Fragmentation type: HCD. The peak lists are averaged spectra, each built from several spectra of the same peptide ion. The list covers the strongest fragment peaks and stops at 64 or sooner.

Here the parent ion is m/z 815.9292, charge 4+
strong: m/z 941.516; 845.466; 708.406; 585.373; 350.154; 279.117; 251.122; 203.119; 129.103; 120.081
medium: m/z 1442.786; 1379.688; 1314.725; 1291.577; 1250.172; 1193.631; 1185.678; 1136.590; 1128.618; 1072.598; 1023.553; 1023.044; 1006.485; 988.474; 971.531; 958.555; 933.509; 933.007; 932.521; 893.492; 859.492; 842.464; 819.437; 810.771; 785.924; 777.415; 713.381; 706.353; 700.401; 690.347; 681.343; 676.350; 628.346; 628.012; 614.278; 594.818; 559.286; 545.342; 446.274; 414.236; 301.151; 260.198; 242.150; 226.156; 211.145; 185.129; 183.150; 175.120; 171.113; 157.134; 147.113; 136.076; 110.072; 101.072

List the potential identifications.
KPGSEDKYTPLYPTLQQELNLHYVGITR 0.99

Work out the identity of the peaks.
101.07  imm(Q)
110.07  imm(H)
136.08  imm(Y)
171.11  internal GI
175.12  y1
183.15  internal PL-CO
211.15  internal PL
226.16  b2
242.15  internal LQ
414.24  y7-H2O 2+
446.27  y4
545.34  y5
614.28  b6
628.01  y16 3+
628.35  y16 3+ isotope
681.34  b12-H2O 2+
690.35  b12 2+
708.41  y6
713.38  y12-NH3 2+
777.42  y13-NH3 2+
785.92  y13 2+
842.46  y14 2+
845.47  y7
933.01  y16-NH3 2+
941.52  y16 2+
958.56  y8
988.47  b9-H2O
1006.49  b9
1023.04  y17 2+
1023.55  y17 2+ isotope
1072.60  y9
1185.68  y10
1314.73  y11
1379.69  b12
1442.79  y12

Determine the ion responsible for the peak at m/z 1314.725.
m/z 1314.725 is due to y11, that is, the last 11 residues (ELNLHYVGITR), charge 1+.